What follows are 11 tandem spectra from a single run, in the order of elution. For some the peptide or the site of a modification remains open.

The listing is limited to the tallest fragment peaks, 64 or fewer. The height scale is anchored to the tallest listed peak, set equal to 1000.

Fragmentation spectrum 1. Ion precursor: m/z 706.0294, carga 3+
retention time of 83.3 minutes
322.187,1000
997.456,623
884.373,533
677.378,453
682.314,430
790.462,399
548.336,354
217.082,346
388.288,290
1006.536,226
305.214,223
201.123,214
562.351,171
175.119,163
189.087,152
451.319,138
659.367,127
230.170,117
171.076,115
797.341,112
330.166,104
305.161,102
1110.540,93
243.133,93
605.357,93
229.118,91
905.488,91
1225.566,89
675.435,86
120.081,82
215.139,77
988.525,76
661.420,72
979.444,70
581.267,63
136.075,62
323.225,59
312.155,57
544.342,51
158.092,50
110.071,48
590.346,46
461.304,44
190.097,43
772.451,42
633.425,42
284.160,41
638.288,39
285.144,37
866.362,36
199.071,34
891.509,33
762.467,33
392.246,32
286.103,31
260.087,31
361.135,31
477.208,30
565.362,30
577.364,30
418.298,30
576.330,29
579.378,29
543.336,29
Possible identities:
1. TDLEK[TMTpro]DIISDTSGDFR	firm
Bond coverage: 11 of 15
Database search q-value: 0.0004
Protein: Annexin A2 (Anxa2, P07356)
Explained peaks:
322.187,1000 <y2>
997.456,623 <y9>
884.373,533 <y8>
677.378,453 <int EK[TMTpro]D>
682.314,430 <y6>
790.462,399 <int DLEK[TMTpro]>
548.336,354 <int K[TMTpro]D>
217.082,346 <b2>
388.288,290 <n/a>
1006.536,226 <b6>
305.214,223 <tag ion>
201.123,214 <int IS>
562.351,171 <int EK[TMTpro]>
175.119,163 <y1>
189.087,152 <a2>
451.319,138 <n/a>
659.367,127 <int EK[TMTpro]D-H2O>
230.170,117 <n/a>
171.076,115 <n/a>
797.341,112 <y7>
330.166,104 <b3>
305.161,102 <y2-NH3>
1110.540,93 <y10>
243.133,93 <int LE>
605.357,93 <n/a>
229.118,91 <int DL>
905.488,91 <n/a>
1225.566,89 <y11>
675.435,86 <int LEK[TMTpro]>
120.081,82 <immonium F>
215.139,77 <int LE-CO>
988.525,76 <b6-H2O>
661.420,72 <int K[TMTpro]DI>
979.444,70 <y9-H2O>
581.267,63 <y5>
136.075,62 <n/a>
323.225,59 <n/a>
312.155,57 <b3-H2O>
544.342,51 <int EK[TMTpro]-H2O>
158.092,50 <y1-NH3>
110.071,48 <n/a>
590.346,46 <n/a>
461.304,44 <n/a>
190.097,43 <n/a>
772.451,42 <n/a>
633.425,42 <n/a>
284.160,41 <n/a>
638.288,39 <n/a>
285.144,37 <n/a>
866.362,36 <y8-H2O>
199.071,34 <b2-H2O>
891.509,33 <b5>
762.467,33 <n/a>
392.246,32 <n/a>
286.103,31 <n/a>
260.087,31 <int SGD>
361.135,31 <int DTSG>
477.208,30 <y4-NH3>
565.362,30 <n/a>
577.364,30 <n/a>
418.298,30 <n/a>
576.330,29 <n/a>
579.378,29 <n/a>
543.336,29 <n/a>

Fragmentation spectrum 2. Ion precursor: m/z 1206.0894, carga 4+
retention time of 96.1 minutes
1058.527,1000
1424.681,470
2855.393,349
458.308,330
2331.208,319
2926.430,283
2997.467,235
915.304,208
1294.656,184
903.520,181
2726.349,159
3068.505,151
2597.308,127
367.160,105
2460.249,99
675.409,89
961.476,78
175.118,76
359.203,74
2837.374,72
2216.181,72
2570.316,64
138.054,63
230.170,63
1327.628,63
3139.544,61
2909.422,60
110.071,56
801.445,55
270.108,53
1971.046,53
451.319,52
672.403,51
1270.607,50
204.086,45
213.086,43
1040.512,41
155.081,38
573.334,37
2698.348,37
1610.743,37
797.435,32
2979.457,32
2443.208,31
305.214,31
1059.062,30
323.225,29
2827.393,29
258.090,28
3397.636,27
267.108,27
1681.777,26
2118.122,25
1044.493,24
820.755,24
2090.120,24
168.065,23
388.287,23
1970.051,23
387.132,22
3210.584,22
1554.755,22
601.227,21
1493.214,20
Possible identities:
1. [TMTpro]-RVDIDEFDENK[TMTpro]FVDEHEEAAAAAGEPGPDPC[Carbamidomethyl]EVDGLLR with an M+1 precursor	firm
Bond coverage: 27 of 37
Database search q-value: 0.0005
Protein: Actin-related protein 2/3 complex subunit 5-like protein (Arpc5l, Q9D898)
Explained peaks:
1058.527,1000 <y9>
1424.681,470 <y13>
2855.393,349 <b18>
458.308,330 <y4>
2331.208,319 <b14>
2926.430,283 <b19>
2997.467,235 <b20>
915.304,208 <n/a>
1294.656,184 <b8>
903.520,181 <b5>
2726.349,159 <b17>
3068.505,151 <b21>
2597.308,127 <b16>
367.160,105 <int PGPD>
2460.249,99 <b15>
675.409,89 <b3>
961.476,78 <y8>
175.118,76 <y1>
359.203,74 <n/a>
2837.374,72 <b18-H2O>
2216.181,72 <b13>
2570.316,64 <n/a>
138.054,63 <n/a>
230.170,63 <n/a>
1327.628,63 <y12>
3139.544,61 <b22>
2909.422,60 <b19-NH3>
110.071,56 <immonium H>
801.445,55 <y7>
270.108,53 <int GPD>
1971.046,53 <b11 iso1>
451.319,52 <n/a>
672.403,51 <y6>
1270.607,50 <y11>
204.086,45 <n/a>
213.086,43 <int PD>
1040.512,41 <y9-H2O>
155.081,38 <int PG>
573.334,37 <y5>
2698.348,37 <a17>
1610.743,37 <y15>
797.435,32 <n/a>
2979.457,32 <b20-H2O>
2443.208,31 <b15-NH3>
305.214,31 <tag ion>
1059.062,30 <b12²⁺>
323.225,29 <n/a>
2827.393,29 <a18>
258.090,28 <int PC[Carbamidomethyl]>
3397.636,27 <y29>
267.108,27 <int EH>
1681.777,26 <y16>
2118.122,25 <n/a>
1044.493,24 <n/a>
820.755,24 <b15³⁺>
2090.120,24 <n/a>
168.065,23 <n/a>
388.287,23 <n/a>
1970.051,23 <b11>
387.132,22 <int PC[Carbamidomethyl]E>
3210.584,22 <b23>
1554.755,22 <n/a>
601.227,21 <int PC[Carbamidomethyl]EVD>
1493.214,20 <n/a>

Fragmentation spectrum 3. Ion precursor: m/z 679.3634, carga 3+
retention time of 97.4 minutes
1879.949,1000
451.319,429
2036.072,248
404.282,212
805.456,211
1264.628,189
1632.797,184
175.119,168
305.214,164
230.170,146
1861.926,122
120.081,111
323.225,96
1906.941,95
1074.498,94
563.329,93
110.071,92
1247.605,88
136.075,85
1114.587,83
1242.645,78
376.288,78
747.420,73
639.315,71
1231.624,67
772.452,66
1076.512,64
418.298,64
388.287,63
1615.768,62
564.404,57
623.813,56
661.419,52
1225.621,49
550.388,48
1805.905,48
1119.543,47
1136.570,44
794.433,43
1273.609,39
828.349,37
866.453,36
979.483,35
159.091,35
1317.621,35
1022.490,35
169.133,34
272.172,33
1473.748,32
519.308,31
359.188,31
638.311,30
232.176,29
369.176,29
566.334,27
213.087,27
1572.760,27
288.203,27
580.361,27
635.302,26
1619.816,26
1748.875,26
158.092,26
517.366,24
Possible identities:
1. [TMTpro]-VPVGDQPPDIEFQIR plus a sodium ion in place of a proton (+21.982 Da), site not determined	good
Protein: Dynamin-1 (Dnm1, P39053)
Explained peaks:
1879.949,1000 <n/a>
451.319,429 <n/a>
2036.072,248 <prec>
404.282,212 <b1>
805.456,211 <y6>
1264.628,189 <n/a>
1632.797,184 <y14>
175.119,168 <y1>
305.214,164 <tag ion>
230.170,146 <n/a>
1861.926,122 <n/a>
120.081,111 <immonium F>
323.225,96 <n/a>
1906.941,95 <n/a>
1074.498,94 <n/a>
563.329,93 <y4>
110.071,92 <n/a>
1247.605,88 <n/a>
136.075,85 <n/a>
1114.587,83 <y9>
1242.645,78 <y10>
376.288,78 <a1>
747.420,73 <n/a>
639.315,71 <n/a>
1231.624,67 <b9>
772.452,66 <n/a>
1076.512,64 <n/a>
418.298,64 <n/a>
388.287,63 <n/a>
1615.768,62 <y14-NH3>
564.404,57 <n/a>
623.813,56 <n/a>
661.419,52 <n/a>
1225.621,49 <y10-NH3>
550.388,48 <n/a>
1805.905,48 <n/a>
1119.543,47 <n/a>
1136.570,44 <n/a>
794.433,43 <b5>
1273.609,39 <n/a>
828.349,37 <n/a>
866.453,36 <n/a>
979.483,35 <n/a>
159.091,35 <n/a>
1317.621,35 <n/a>
1022.490,35 <n/a>
169.133,34 <n/a>
272.172,33 <n/a>
1473.748,32 <b11>
519.308,31 <n/a>
359.188,31 <n/a>
638.311,30 <n/a>
232.176,29 <n/a>
369.176,29 <n/a>
566.334,27 <n/a>
213.087,27 <n/a>
1572.760,27 <n/a>
288.203,27 <y2>
580.361,27 <n/a>
635.302,26 <n/a>
1619.816,26 <n/a>
1748.875,26 <b13>
158.092,26 <y1-NH3>
517.366,24 <n/a>

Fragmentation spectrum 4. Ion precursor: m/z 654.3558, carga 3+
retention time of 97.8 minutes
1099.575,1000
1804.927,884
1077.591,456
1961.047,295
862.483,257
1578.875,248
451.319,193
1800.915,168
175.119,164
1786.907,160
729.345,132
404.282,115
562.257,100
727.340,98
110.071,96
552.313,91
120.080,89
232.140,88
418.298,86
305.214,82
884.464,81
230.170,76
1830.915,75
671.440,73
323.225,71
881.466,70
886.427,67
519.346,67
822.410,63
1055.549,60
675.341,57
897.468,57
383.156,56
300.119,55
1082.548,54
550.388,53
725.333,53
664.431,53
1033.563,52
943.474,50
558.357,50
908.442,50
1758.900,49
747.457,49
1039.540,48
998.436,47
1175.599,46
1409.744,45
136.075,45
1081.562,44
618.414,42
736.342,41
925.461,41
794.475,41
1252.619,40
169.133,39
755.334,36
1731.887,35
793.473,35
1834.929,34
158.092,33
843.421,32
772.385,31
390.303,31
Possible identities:
1. [TMTpro]-LTVEDPVTVEYITR and a sodium ion in place of a proton (+21.982 Da), position not fixed by the fragments	good
Explained peaks:
1099.575,1000 <n/a>
1804.927,884 <n/a>
1077.591,456 <y9>
1961.047,295 <prec>
862.483,257 <n/a>
1578.875,248 <n/a>
451.319,193 <n/a>
1800.915,168 <n/a>
175.119,164 <y1>
1786.907,160 <n/a>
729.345,132 <n/a>
404.282,115 <n/a>
562.257,100 <n/a>
727.340,98 <n/a>
110.071,96 <n/a>
552.313,91 <y4>
120.080,89 <n/a>
232.140,88 <n/a>
418.298,86 <b1>
305.214,82 <tag ion>
884.464,81 <b5>
230.170,76 <n/a>
1830.915,75 <n/a>
671.440,73 <n/a>
323.225,71 <n/a>
881.466,70 <y7>
886.427,67 <n/a>
519.346,67 <b2>
822.410,63 <n/a>
1055.549,60 <n/a>
675.341,57 <n/a>
897.468,57 <n/a>
383.156,56 <n/a>
300.119,55 <n/a>
1082.548,54 <n/a>
550.388,53 <n/a>
725.333,53 <n/a>
664.431,53 <n/a>
1033.563,52 <n/a>
943.474,50 <n/a>
558.357,50 <n/a>
908.442,50 <n/a>
1758.900,49 <n/a>
747.457,49 <b4>
1039.540,48 <n/a>
998.436,47 <n/a>
1175.599,46 <n/a>
1409.744,45 <b10>
136.075,45 <immonium Y>
1081.562,44 <n/a>
618.414,42 <b3>
736.342,41 <n/a>
925.461,41 <n/a>
794.475,41 <n/a>
1252.619,40 <n/a>
169.133,39 <n/a>
755.334,36 <n/a>
1731.887,35 <n/a>
793.473,35 <n/a>
1834.929,34 <n/a>
158.092,33 <y1-NH3>
843.421,32 <n/a>
772.385,31 <y13²⁺>
390.303,31 <a1>

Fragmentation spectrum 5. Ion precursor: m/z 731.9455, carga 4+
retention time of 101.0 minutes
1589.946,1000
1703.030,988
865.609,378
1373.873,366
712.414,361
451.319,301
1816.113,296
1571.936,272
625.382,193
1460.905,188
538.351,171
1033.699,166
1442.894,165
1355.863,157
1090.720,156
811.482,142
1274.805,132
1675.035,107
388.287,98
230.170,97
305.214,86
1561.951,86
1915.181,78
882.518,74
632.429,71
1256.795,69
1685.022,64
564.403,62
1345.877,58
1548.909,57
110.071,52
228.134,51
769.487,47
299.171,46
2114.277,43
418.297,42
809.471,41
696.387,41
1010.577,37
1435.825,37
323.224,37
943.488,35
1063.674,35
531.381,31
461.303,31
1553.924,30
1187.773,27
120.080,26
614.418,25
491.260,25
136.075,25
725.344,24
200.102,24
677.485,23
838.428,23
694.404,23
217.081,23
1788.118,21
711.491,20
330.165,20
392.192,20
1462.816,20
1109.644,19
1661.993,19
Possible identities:
1. K[TMTpro]K[TMTpro]PAGPSVSELIVQAVSSSK[TMTpro]	firm
Bond coverage: 17 of 19
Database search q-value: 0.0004
Protein: Histone H1.1 (H1-1, P43275)
Explained peaks:
1589.946,1000 <b10>
1703.030,988 <b11>
865.609,378 <b2>
1373.873,366 <b8>
712.414,361 <y4>
451.319,301 <y1>
1816.113,296 <b12>
1571.936,272 <b10-H2O>
625.382,193 <y3>
1460.905,188 <b9>
538.351,171 <y2>
1033.699,166 <b4>
1442.894,165 <b9-H2O>
1355.863,157 <b8-H2O>
1090.720,156 <b5>
811.482,142 <y5>
1274.805,132 <b7>
1675.035,107 <a11>
388.287,98 <n/a>
230.170,97 <n/a>
305.214,86 <tag ion>
1561.951,86 <a10>
1915.181,78 <b13>
882.518,74 <y6>
632.429,71 <n/a>
1256.795,69 <b7-H2O>
1685.022,64 <b11-H2O>
564.403,62 <n/a>
1345.877,58 <a8>
1548.909,57 <n/a>
110.071,52 <n/a>
228.134,51 <int VQ>
769.487,47 <n/a>
299.171,46 <int VQA>
2114.277,43 <b15>
418.297,42 <n/a>
809.471,41 <n/a>
696.387,41 <n/a>
1010.577,37 <y7>
1435.825,37 <n/a>
323.224,37 <n/a>
943.488,35 <n/a>
1063.674,35 <n/a>
531.381,31 <n/a>
461.303,31 <n/a>
1553.924,30 <n/a>
1187.773,27 <b6>
120.080,26 <n/a>
614.418,25 <n/a>
491.260,25 <n/a>
136.075,25 <n/a>
725.344,24 <n/a>
200.102,24 <int QA>
677.485,23 <n/a>
838.428,23 <n/a>
694.404,23 <y4-H2O>
217.081,23 <int SE>
1788.118,21 <a12>
711.491,20 <n/a>
330.165,20 <int SEL>
392.192,20 <n/a>
1462.816,20 <n/a>
1109.644,19 <y8>
1661.993,19 <n/a>

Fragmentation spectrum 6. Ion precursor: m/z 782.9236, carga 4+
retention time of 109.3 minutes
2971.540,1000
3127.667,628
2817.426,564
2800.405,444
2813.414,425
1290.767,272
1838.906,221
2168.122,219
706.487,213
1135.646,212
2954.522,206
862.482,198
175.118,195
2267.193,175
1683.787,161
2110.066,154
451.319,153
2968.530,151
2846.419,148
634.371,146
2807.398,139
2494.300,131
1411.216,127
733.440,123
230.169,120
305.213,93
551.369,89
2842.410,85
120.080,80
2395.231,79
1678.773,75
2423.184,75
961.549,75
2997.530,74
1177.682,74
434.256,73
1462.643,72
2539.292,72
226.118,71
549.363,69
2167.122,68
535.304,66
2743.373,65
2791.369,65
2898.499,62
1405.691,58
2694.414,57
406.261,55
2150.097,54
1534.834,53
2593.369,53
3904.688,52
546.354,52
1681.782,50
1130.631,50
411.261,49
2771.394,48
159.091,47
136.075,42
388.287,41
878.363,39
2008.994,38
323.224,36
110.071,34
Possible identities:
1. [TMTpro]-ETVVEVPQVTWEDIGGLEDVK[TMTpro]R + a sodium ion in place of a proton (+21.982 Da) (site open)	good
Protein: Transitional endoplasmic reticulum ATPase (Vcp, Q01853)
Explained peaks:
2971.540,1000 <n/a>
3127.667,628 <n/a>
2817.426,564 <n/a>
2800.405,444 <n/a>
2813.414,425 <n/a>
1290.767,272 <y9>
1838.906,221 <b13>
2168.122,219 <y16>
706.487,213 <y3>
1135.646,212 <n/a>
2954.522,206 <n/a>
862.482,198 <b5>
175.118,195 <y1>
2267.193,175 <y17>
1683.787,161 <n/a>
2110.066,154 <n/a>
451.319,153 <n/a>
2968.530,151 <n/a>
2846.419,148 <n/a>
634.371,146 <b3>
2807.398,139 <n/a>
2494.300,131 <n/a>
1411.216,127 <n/a>
733.440,123 <b4>
230.169,120 <n/a>
305.213,93 <tag ion>
551.369,89 <n/a>
2842.410,85 <n/a>
120.080,80 <n/a>
2395.231,79 <n/a>
1678.773,75 <n/a>
2423.184,75 <b19>
961.549,75 <b6>
2997.530,74 <n/a>
1177.682,74 <y8>
434.256,73 <b1>
1462.643,72 <n/a>
2539.292,72 <n/a>
226.118,71 <n/a>
549.363,69 <n/a>
2167.122,68 <n/a>
535.304,66 <b2>
2743.373,65 <n/a>
2791.369,65 <n/a>
2898.499,62 <n/a>
1405.691,58 <n/a>
2694.414,57 <n/a>
406.261,55 <a1>
2150.097,54 <y16-H2O>
1534.834,53 <n/a>
2593.369,53 <n/a>
3904.688,52 <n/a>
546.354,52 <n/a>
1681.782,50 <n/a>
1130.631,50 <n/a>
411.261,49 <y4²⁺>
2771.394,48 <n/a>
159.091,47 <immonium W>
136.075,42 <n/a>
388.287,41 <n/a>
878.363,39 <n/a>
2008.994,38 <b15>
323.224,36 <n/a>
110.071,34 <n/a>

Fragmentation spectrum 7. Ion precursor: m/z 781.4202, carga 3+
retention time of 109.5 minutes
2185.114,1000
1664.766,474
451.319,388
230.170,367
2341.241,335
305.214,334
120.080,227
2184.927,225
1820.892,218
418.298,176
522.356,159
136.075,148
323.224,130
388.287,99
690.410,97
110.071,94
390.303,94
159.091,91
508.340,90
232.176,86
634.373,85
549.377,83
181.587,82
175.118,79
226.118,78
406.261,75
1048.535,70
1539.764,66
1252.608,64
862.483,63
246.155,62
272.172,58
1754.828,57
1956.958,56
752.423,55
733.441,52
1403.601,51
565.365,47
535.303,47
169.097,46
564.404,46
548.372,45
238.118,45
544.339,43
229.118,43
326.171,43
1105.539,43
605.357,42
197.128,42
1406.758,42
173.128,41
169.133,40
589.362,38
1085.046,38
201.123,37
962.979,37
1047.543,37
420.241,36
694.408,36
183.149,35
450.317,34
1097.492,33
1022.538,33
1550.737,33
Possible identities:
1. [TMTpro]-LGNTISSLFGGGTSSDAK[TMTpro], carrying a sodium ion in place of a proton (+21.982 Da) at an undetermined site	good
Protein: Hypoxia up-regulated protein 1 (Hyou1, Q9JKR6)
Explained peaks:
2185.114,1000 <n/a>
1664.766,474 <n/a>
451.319,388 <y1>
230.170,367 <n/a>
2341.241,335 <n/a>
305.214,334 <tag ion>
120.080,227 <immonium F>
2184.927,225 <n/a>
1820.892,218 <b16>
418.298,176 <b1>
522.356,159 <y2>
136.075,148 <n/a>
323.224,130 <n/a>
388.287,99 <n/a>
690.410,97 <b4>
110.071,94 <n/a>
390.303,94 <a1>
159.091,91 <n/a>
508.340,90 <n/a>
232.176,86 <n/a>
634.373,85 <n/a>
549.377,83 <n/a>
181.587,82 <n/a>
175.118,79 <n/a>
226.118,78 <n/a>
406.261,75 <n/a>
1048.535,70 <n/a>
1539.764,66 <y13>
1252.608,64 <y10>
862.483,63 <n/a>
246.155,62 <n/a>
272.172,58 <n/a>
1754.828,57 <n/a>
1956.958,56 <n/a>
752.423,55 <n/a>
733.441,52 <n/a>
1403.601,51 <n/a>
565.365,47 <n/a>
535.303,47 <n/a>
169.097,46 <n/a>
564.404,46 <n/a>
548.372,45 <n/a>
238.118,45 <n/a>
544.339,43 <n/a>
229.118,43 <n/a>
326.171,43 <n/a>
1105.539,43 <y9>
605.357,42 <n/a>
197.128,42 <n/a>
1406.758,42 <n/a>
173.128,41 <n/a>
169.133,40 <n/a>
589.362,38 <b3>
1085.046,38 <n/a>
201.123,37 <n/a>
962.979,37 <y17²⁺>
1047.543,37 <n/a>
420.241,36 <n/a>
694.408,36 <n/a>
183.149,35 <n/a>
450.317,34 <n/a>
1097.492,33 <n/a>
1022.538,33 <n/a>
1550.737,33 <n/a>

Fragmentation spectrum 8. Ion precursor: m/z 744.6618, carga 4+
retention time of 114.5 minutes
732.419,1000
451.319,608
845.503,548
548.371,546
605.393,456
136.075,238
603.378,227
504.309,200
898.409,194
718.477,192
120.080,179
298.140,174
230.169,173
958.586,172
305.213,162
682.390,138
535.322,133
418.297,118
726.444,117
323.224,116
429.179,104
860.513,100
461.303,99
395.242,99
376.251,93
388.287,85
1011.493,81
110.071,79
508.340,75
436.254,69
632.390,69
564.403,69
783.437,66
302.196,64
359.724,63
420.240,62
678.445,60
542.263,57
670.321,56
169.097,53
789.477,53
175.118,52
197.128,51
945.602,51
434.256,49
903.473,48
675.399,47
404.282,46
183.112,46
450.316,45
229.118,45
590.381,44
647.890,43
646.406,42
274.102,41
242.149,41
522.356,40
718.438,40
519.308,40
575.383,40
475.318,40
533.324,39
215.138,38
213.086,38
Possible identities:
1. [TMTpro]-AQVEIITDGEEPAEMIQVLGPK[TMTpro]	firm
Bond coverage: 11 of 21
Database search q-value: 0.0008
Protein: Macrophage-capping protein (Capg, P24452)
Explained peaks:
732.419,1000 <b4>
451.319,608 <y1>
845.503,548 <b5>
548.371,546 <y2>
605.393,456 <y3>
136.075,238 <n/a>
603.378,227 <b3>
504.309,200 <b2>
898.409,194 <n/a>
718.477,192 <y4>
120.080,179 <n/a>
298.140,174 <int EPA>
230.169,173 <n/a>
958.586,172 <b6>
305.213,162 <tag ion>
682.390,138 <n/a>
535.322,133 <n/a>
418.297,118 <n/a>
726.444,117 <n/a>
323.224,116 <n/a>
429.179,104 <int PAEM>
860.513,100 <n/a>
461.303,99 <n/a>
395.242,99 <n/a>
376.251,93 <b1>
388.287,85 <n/a>
1011.493,81 <n/a>
110.071,79 <n/a>
508.340,75 <n/a>
436.254,69 <n/a>
632.390,69 <n/a>
564.403,69 <n/a>
783.437,66 <n/a>
302.196,64 <n/a>
359.724,63 <n/a>
420.240,62 <n/a>
678.445,60 <n/a>
542.263,57 <int PAEMI>
670.321,56 <int PAEMIQ>
169.097,53 <int PA>
789.477,53 <n/a>
175.118,52 <n/a>
197.128,51 <int IT-H2O>
945.602,51 <y6>
434.256,49 <n/a>
903.473,48 <n/a>
675.399,47 <n/a>
404.282,46 <n/a>
183.112,46 <n/a>
450.316,45 <n/a>
229.118,45 <int VE>
590.381,44 <n/a>
647.890,43 <n/a>
646.406,42 <n/a>
274.102,41 <int TDG>
242.149,41 <int IQ>
522.356,40 <n/a>
718.438,40 <n/a>
519.308,40 <n/a>
575.383,40 <a3>
475.318,40 <n/a>
533.324,39 <n/a>
215.138,38 <int IT>
213.086,38 <n/a>

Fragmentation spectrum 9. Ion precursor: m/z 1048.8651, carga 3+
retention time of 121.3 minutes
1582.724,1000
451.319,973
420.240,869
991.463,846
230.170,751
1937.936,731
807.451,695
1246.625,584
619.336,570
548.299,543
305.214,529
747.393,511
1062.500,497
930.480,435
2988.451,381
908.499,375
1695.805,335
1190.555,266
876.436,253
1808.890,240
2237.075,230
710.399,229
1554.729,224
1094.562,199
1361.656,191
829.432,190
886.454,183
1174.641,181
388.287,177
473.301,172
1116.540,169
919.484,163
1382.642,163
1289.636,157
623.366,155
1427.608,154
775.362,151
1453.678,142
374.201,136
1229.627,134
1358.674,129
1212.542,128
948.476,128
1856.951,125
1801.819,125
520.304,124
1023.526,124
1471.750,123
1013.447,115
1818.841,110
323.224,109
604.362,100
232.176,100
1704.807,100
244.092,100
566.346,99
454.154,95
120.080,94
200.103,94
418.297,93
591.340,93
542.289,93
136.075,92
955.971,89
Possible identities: none found

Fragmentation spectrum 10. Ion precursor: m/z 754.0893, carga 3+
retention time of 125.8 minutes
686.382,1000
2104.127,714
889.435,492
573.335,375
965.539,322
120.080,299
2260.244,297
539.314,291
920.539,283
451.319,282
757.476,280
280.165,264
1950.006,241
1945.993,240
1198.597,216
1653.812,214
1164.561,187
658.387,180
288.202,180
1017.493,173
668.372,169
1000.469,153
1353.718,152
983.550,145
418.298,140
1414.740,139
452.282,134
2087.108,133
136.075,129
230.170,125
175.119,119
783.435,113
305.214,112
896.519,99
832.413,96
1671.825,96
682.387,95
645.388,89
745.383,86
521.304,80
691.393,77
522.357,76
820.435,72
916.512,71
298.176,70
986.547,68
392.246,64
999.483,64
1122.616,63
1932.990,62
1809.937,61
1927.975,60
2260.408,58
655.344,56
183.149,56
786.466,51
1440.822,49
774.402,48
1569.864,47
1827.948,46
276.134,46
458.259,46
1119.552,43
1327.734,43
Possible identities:
1. [TMTpro]-SLADELALVDVLEDK[TMTpro] plus a sodium ion in place of a proton (+21.982 Da), site not determined	tentative
Explained peaks:
686.382,1000 <n/a>
2104.127,714 <n/a>
889.435,492 <n/a>
573.335,375 <n/a>
965.539,322 <n/a>
120.080,299 <n/a>
2260.244,297 <prec>
539.314,291 <n/a>
920.539,283 <n/a>
451.319,282 <y1>
757.476,280 <n/a>
280.165,264 <n/a>
1950.006,241 <n/a>
1945.993,240 <n/a>
1198.597,216 <n/a>
1653.812,214 <n/a>
1164.561,187 <n/a>
658.387,180 <n/a>
288.202,180 <n/a>
1017.493,173 <n/a>
668.372,169 <n/a>
1000.469,153 <n/a>
1353.718,152 <b10>
983.550,145 <n/a>
418.298,140 <n/a>
1414.740,139 <n/a>
452.282,134 <n/a>
2087.108,133 <n/a>
136.075,129 <n/a>
230.170,125 <n/a>
175.119,119 <n/a>
783.435,113 <n/a>
305.214,112 <tag ion>
896.519,99 <n/a>
832.413,96 <n/a>
1671.825,96 <n/a>
682.387,95 <n/a>
645.388,89 <n/a>
745.383,86 <n/a>
521.304,80 <n/a>
691.393,77 <b4>
522.357,76 <n/a>
820.435,72 <b5>
916.512,71 <n/a>
298.176,70 <n/a>
986.547,68 <b7-H2O>
392.246,64 <b1>
999.483,64 <n/a>
1122.616,63 <n/a>
1932.990,62 <n/a>
1809.937,61 <b14>
1927.975,60 <n/a>
2260.408,58 <n/a>
655.344,56 <n/a>
183.149,56 <n/a>
786.466,51 <n/a>
1440.822,49 <y10>
774.402,48 <n/a>
1569.864,47 <y11>
1827.948,46 <n/a>
276.134,46 <n/a>
458.259,46 <n/a>
1119.552,43 <n/a>
1327.734,43 <y9>

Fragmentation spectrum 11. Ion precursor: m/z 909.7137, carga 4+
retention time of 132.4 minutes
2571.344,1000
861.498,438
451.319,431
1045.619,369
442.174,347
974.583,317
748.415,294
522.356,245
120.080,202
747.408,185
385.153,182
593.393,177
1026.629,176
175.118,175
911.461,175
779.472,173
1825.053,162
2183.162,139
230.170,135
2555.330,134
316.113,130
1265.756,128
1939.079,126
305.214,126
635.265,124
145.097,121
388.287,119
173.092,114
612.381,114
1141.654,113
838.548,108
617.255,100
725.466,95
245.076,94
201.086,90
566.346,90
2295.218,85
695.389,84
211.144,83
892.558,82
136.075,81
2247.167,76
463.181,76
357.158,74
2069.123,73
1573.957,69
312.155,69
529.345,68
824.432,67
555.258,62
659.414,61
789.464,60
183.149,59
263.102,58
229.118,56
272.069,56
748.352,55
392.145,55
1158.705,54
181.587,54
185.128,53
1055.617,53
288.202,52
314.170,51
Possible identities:
1. TAFDEAIAELDTLNEDSYK[TMTpro]DSTLIM[Oxidation]QLLR	good
Bond coverage: 7 of 28
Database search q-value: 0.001
Protein: 14-3-3 protein theta (Ywhaq, P68254)
Explained peaks:
2571.344,1000 <n/a>
861.498,438 <n/a>
451.319,431 <n/a>
1045.619,369 <n/a>
442.174,347 <n/a>
974.583,317 <n/a>
748.415,294 <n/a>
522.356,245 <n/a>
120.080,202 <immonium F>
747.408,185 <n/a>
385.153,182 <n/a>
593.393,177 <n/a>
1026.629,176 <y9-CH4SO>
175.118,175 <y1>
911.461,175 <n/a>
779.472,173 <n/a>
1825.053,162 <n/a>
2183.162,139 <n/a>
230.170,135 <n/a>
2555.330,134 <n/a>
316.113,130 <n/a>
1265.756,128 <n/a>
1939.079,126 <y14-CH4SO>
305.214,126 <tag ion>
635.265,124 <b6>
145.097,121 <a2>
388.287,119 <n/a>
173.092,114 <b2>
612.381,114 <y5-CH4SO>
1141.654,113 <y10-CH4SO>
838.548,108 <y7-CH4SO>
617.255,100 <b6-H2O>
725.466,95 <y6-CH4SO>
245.076,94 <n/a>
201.086,90 <n/a>
566.346,90 <n/a>
2295.218,85 <n/a>
695.389,84 <n/a>
211.144,83 <n/a>
892.558,82 <n/a>
136.075,81 <immonium Y>
2247.167,76 <n/a>
463.181,76 <n/a>
357.158,74 <n/a>
2069.123,73 <n/a>
1573.957,69 <y11-CH4SO>
312.155,69 <n/a>
529.345,68 <y4>
824.432,67 <n/a>
555.258,62 <n/a>
659.414,61 <n/a>
789.464,60 <y6>
183.149,59 <n/a>
263.102,58 <n/a>
229.118,56 <n/a>
272.069,56 <n/a>
748.352,55 <b7>
392.145,55 <n/a>
1158.705,54 <n/a>
181.587,54 <n/a>
185.128,53 <n/a>
1055.617,53 <n/a>
288.202,52 <y2>
314.170,51 <n/a>

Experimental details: Origin (species): Mus musculus. The protease here was trypsin. Instrument | Orbitrap Fusion Lumos.